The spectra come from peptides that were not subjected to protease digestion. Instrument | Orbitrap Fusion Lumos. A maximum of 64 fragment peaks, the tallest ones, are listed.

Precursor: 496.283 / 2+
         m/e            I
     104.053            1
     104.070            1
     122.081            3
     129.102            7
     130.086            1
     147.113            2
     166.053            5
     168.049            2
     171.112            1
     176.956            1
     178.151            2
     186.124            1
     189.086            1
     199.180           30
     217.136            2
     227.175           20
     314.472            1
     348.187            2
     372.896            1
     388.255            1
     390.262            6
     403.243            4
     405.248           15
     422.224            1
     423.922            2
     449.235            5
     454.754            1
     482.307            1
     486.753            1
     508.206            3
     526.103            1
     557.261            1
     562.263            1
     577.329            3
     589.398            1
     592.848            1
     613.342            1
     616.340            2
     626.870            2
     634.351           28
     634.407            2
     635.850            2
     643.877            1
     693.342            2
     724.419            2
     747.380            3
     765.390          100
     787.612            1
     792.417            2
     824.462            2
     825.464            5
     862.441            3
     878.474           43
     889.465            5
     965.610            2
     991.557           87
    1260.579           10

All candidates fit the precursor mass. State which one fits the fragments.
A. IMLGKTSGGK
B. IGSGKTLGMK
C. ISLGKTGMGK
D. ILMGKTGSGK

Answer: D
b and y ions that find a matching peak: 6 for A, 3 for B, 2 for C and 8 for D.

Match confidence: very strong
Interpreted peaks: 147.113: y1 +K, 348.187: y4 +GSG, 449.235: y5 +T, 577.329: y6 +K, 634.351: y7 +G, 765.390: y8 +M, 878.474: y9 +L, 227.175: b2 +IL, 129.102: y1-H2O, 130.086: y1-NH3, 186.124: y2-H2O, 616.340: y7-H2O, 747.380: y8-H2O, 199.180: a2, 991.557: precursor, 104.053: immonium M